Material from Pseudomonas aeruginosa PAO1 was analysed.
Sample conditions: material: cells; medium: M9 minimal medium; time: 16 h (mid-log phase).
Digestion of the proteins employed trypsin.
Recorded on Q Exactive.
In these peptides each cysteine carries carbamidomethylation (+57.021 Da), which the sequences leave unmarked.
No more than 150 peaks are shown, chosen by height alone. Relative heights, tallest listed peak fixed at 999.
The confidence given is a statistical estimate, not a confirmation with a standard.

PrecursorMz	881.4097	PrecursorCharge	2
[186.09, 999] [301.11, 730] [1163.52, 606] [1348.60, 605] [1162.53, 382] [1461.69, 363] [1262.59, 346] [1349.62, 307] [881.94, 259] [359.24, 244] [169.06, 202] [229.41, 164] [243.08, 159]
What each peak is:
b2-NH3	169.06
b2	186.09
b3	301.11
y3	359.24
y10	1162.53
y12	1348.60
y13	1461.69
Candidates:
* NADLSVDTEDVEDLAR (prob. 90%)
Chemical formula: C71H116N20O32 | Mass error: -0.9 ppm | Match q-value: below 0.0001 | Measured neutral mass: 1760.805 Da | Order taken from the database: N1-A2, S5-V6, D7-D13, L14-R16